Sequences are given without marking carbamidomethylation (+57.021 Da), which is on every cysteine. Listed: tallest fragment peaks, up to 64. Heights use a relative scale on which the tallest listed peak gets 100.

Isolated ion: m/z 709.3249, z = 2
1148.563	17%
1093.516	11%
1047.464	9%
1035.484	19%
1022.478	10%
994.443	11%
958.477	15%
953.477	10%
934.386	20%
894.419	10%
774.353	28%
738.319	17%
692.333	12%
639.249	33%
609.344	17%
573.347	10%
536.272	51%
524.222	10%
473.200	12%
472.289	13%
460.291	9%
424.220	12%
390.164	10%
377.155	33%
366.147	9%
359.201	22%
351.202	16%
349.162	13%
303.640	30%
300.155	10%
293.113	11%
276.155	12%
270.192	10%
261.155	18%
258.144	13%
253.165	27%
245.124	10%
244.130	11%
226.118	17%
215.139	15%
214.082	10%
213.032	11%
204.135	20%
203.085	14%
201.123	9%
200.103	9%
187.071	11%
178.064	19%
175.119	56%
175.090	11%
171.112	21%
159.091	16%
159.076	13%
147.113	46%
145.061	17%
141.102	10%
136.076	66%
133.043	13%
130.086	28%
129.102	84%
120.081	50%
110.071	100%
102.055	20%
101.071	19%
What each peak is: 147.113 = y1; 261.155 = y2; 424.220 = y3; 894.419 = y7; 377.155 = b3; 524.222 = b4; 639.249 = b5; 738.319 = b6; 994.443 = b8; 129.102 = y1-H2O; 130.086 = y1-NH3; 244.130 = y2-NH3; 349.162 = a3; 101.071 = imm(Q); 110.071 = imm(H); 120.081 = imm(F); 136.076 = imm(Y)
Top candidate: (-17.03)-QQHFDVQQYNK
ID confidence: 99%
Chemical formula: C63H88N18O20 | Monoisotopic mass: 1416.6422 Da | Precursor mass error: -4.9 ppm | Share of listed intensity explained: 43% | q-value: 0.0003 | Protein: Calcium uniporter regulatory subunit MCUb, mitochondrial (MCUB, Q9NWR8) | Residues: 294-304

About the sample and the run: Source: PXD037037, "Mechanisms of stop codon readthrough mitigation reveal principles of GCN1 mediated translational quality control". Species listed for the study: Caenorhabditis elegans and Homo sapiens. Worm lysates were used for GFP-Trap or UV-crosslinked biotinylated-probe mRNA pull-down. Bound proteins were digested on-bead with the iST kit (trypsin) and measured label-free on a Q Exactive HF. Peptides were produced with trypsin as the protease. The peptide ions were fragmented by HCD; the mass spectrometer was Q Exactive HF.